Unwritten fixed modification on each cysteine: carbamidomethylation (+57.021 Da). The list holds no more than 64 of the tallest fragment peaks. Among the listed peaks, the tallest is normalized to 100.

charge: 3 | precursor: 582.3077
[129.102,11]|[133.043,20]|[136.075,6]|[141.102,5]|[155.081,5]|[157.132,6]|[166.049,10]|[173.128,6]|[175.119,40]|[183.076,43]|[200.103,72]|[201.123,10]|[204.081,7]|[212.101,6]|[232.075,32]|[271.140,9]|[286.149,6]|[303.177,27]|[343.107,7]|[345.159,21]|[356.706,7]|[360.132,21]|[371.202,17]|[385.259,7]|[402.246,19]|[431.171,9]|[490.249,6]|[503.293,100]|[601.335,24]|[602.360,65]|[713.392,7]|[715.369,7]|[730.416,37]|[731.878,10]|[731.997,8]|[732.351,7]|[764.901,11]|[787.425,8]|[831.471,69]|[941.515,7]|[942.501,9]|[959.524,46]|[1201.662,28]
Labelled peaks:
175.119: y1
303.177: y2
402.246: y3
503.293: y4
602.360: y5
730.416: y6
831.471: y7
959.524: y8
1201.662: y9
601.335: y9^2
200.103: b2
360.132: b3
431.171: b4
286.149: y2-NH3
713.392: y6-NH3
356.706: y6-H2O^2
941.515: y8-H2O
942.501: y8-NH3
764.901: y12-NH3^2
183.076: b2-NH3
343.107: b3-NH3
173.128: internal VT-CO
201.123: internal VT
204.081: internal CA-CO
232.075: internal CA
345.159: internal CAI
371.202: internal K[GG]Q
133.043: imm. C(cam)
Peptide matches: {"AQCAIK[GG]QTQVTVQR": 0.99}
Mods: a diglycine remnant of ubiquitin on K6 | Chemical formula: C71H125N25O24S | Precursor error: -2.1 ppm | Measured neutral mass: 1743.901 Da | Order taken from the database: A1-Q2

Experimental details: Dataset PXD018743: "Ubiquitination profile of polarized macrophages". Species sampled: Mus musculus. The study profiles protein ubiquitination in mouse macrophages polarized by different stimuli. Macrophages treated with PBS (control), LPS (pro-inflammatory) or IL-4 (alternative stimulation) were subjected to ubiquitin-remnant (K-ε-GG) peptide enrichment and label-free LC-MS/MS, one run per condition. Recorded for this sample: material: macrophages; treatment: vehicle (PBS); extract: K-ε-GG ubiquitin remnant peptide enrichment. The digesting enzyme was trypsin. MS instrument: Q Exactive | fragmentation: HCD.